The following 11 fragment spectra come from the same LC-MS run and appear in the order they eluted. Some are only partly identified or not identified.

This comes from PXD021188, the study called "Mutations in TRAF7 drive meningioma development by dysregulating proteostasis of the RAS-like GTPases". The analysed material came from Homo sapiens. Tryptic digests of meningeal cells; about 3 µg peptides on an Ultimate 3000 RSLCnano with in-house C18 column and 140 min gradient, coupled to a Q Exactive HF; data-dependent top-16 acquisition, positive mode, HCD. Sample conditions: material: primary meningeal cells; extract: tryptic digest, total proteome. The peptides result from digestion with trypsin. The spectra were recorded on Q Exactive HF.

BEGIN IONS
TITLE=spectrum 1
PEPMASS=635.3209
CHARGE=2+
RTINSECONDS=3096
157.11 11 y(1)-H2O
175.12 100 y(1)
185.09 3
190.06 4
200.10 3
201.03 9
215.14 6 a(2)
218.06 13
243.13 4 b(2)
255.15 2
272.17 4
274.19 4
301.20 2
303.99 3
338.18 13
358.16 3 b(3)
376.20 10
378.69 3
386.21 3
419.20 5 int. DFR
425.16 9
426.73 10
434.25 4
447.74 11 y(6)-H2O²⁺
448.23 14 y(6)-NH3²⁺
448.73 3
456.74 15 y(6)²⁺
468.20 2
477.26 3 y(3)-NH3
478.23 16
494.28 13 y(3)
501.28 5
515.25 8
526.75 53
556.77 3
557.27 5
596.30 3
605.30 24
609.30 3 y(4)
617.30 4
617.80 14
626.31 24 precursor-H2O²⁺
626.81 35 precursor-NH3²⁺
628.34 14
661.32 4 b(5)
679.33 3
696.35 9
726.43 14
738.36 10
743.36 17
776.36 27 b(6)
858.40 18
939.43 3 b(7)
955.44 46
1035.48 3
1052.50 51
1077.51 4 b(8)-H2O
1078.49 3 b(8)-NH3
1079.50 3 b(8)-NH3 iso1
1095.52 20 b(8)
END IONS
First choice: LEDFRDYRR [confident, 99%]

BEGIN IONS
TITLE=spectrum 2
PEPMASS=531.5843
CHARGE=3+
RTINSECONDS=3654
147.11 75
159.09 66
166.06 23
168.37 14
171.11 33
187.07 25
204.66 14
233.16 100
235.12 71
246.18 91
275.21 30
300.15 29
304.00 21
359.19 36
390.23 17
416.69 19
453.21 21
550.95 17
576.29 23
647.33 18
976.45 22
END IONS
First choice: unidentified

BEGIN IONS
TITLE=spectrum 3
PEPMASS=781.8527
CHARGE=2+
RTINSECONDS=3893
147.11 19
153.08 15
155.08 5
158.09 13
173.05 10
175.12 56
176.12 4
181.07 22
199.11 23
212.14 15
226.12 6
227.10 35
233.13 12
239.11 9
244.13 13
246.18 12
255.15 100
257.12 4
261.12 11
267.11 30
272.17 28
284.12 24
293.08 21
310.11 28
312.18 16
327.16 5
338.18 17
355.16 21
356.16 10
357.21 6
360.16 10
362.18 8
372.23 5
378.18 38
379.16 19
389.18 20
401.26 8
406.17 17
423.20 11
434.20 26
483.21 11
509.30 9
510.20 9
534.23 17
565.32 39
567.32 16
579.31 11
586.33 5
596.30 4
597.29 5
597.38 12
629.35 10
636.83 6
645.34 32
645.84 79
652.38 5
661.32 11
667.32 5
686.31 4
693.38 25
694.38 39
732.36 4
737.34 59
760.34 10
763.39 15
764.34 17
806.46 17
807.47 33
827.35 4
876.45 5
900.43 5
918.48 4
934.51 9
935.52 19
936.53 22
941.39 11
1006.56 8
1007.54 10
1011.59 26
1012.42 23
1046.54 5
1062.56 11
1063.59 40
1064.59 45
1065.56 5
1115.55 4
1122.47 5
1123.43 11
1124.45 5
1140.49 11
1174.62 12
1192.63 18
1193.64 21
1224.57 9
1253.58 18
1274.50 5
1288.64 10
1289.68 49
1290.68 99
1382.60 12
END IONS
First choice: unknown

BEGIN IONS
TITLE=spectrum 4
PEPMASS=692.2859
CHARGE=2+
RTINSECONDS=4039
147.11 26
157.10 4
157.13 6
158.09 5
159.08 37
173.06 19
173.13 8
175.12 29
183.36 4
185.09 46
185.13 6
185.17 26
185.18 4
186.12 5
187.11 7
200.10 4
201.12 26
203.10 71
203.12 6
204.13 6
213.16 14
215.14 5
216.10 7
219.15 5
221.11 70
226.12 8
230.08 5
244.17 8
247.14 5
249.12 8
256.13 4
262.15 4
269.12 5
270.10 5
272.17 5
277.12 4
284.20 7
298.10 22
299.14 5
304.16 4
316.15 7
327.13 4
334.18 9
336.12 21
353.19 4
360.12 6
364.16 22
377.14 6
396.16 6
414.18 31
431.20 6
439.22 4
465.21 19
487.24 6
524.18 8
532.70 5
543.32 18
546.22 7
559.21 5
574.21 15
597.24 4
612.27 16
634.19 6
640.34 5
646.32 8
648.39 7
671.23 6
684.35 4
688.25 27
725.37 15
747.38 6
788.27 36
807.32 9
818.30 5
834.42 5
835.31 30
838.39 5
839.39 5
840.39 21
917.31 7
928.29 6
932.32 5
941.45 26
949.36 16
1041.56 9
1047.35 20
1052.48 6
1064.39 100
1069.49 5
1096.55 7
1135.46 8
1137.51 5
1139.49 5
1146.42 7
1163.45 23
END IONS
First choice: unidentified

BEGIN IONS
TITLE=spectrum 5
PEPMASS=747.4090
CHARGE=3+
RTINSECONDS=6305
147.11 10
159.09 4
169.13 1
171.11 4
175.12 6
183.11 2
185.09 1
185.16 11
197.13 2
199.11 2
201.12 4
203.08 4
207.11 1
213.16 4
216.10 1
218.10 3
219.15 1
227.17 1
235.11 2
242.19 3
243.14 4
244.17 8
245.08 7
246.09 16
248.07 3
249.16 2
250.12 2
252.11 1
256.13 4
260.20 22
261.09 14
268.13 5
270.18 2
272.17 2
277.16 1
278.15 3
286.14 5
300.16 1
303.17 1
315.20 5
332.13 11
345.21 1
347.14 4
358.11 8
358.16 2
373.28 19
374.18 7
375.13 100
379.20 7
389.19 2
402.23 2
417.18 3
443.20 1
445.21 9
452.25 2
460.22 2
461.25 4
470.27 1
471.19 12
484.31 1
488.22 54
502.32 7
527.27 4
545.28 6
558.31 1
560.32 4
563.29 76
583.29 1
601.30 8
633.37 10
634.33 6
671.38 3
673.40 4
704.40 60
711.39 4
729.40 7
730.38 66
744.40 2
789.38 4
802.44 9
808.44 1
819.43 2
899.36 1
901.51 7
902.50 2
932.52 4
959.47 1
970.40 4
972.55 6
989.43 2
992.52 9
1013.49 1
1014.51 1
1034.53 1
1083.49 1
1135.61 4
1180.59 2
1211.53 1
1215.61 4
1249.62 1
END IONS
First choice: no confident match

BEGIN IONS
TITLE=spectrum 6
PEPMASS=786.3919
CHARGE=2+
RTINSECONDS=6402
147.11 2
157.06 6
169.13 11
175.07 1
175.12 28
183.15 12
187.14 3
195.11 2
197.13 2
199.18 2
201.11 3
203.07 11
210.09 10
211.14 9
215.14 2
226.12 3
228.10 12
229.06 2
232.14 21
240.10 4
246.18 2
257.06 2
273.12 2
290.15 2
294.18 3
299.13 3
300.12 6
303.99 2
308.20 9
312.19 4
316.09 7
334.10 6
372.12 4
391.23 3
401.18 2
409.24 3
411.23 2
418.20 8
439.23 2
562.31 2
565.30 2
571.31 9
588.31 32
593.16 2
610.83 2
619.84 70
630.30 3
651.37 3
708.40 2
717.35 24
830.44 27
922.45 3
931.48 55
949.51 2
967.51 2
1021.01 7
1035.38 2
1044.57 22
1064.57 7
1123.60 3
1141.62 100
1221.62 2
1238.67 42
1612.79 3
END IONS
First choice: not identified

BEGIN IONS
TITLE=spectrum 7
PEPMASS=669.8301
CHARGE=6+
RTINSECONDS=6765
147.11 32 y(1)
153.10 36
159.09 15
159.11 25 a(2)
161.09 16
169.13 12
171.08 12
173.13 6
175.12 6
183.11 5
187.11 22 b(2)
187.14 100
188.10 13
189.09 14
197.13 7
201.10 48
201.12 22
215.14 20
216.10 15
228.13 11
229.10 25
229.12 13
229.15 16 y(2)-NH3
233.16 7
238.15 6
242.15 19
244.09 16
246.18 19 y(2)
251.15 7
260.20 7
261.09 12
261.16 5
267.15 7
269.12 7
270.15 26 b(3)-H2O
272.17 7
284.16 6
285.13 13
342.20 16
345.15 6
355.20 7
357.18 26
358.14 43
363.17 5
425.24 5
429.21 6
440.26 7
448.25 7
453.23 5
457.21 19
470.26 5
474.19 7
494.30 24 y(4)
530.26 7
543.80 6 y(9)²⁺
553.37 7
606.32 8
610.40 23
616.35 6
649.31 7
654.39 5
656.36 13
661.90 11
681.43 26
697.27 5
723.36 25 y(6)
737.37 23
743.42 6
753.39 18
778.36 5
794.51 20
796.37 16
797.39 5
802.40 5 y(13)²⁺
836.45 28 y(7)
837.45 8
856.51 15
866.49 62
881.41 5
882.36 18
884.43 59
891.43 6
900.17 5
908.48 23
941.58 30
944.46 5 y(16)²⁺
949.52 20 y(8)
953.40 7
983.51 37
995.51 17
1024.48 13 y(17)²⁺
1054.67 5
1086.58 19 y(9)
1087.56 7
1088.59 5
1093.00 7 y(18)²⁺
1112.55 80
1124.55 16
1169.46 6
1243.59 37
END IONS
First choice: VSTLQDLLFHSDC(+57.02)VTLHC(+57.02)GLNEHNHHLINDFTVK [fairly confident, 90%]

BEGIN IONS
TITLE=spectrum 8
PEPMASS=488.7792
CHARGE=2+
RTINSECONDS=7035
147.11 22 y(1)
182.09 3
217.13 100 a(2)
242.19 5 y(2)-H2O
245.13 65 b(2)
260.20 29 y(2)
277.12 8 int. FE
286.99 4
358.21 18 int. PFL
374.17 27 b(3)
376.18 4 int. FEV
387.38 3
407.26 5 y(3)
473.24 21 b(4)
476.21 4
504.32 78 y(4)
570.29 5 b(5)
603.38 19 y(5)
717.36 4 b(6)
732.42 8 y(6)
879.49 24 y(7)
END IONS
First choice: PFEVPFLK [fairly confident, 90%]

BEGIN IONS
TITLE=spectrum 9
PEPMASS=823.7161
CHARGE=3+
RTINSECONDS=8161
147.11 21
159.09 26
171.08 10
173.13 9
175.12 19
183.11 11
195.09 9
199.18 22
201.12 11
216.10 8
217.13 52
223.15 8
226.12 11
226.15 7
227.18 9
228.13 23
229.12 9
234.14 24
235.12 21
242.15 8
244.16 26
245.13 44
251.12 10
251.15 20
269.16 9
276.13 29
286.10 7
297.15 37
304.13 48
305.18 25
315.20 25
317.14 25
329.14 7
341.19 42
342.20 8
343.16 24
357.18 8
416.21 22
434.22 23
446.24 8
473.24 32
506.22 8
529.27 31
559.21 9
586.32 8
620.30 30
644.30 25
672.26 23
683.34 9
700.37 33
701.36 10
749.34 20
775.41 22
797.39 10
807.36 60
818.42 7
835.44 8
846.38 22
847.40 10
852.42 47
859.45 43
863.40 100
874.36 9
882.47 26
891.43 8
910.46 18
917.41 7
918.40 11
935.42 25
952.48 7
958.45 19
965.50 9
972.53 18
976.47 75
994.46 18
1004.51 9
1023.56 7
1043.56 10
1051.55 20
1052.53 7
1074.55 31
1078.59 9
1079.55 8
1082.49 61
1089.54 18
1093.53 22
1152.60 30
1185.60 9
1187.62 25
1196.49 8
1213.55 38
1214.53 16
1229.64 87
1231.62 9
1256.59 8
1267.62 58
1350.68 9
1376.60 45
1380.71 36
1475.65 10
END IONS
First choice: unknown

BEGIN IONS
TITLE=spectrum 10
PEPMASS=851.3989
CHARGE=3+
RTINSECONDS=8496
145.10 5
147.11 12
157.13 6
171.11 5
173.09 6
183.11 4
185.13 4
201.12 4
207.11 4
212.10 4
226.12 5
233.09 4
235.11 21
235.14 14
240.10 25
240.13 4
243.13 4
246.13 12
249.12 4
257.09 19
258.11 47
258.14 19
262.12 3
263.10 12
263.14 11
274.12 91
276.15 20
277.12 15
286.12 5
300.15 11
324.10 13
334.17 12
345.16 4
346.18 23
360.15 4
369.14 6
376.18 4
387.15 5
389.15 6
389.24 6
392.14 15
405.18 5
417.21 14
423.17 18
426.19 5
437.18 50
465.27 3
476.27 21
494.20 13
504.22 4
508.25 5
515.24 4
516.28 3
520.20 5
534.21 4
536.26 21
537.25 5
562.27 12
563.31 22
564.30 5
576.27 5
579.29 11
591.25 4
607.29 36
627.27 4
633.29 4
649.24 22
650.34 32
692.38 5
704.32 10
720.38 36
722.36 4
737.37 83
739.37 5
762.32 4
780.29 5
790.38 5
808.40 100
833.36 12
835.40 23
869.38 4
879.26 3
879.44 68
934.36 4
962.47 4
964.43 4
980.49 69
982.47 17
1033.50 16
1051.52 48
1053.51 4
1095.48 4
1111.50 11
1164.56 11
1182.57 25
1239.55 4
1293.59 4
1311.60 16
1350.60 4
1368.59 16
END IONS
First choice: no peptide assigned

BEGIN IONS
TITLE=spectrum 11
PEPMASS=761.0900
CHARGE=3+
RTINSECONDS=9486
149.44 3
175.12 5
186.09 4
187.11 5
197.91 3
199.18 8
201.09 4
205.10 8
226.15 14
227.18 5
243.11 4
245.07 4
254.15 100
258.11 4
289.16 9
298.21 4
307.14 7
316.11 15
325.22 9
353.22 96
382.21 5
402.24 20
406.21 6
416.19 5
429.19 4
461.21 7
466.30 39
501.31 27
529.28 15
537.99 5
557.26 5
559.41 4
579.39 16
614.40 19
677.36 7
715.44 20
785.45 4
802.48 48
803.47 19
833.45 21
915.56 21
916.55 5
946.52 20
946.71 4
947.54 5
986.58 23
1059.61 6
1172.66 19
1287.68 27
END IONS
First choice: unassigned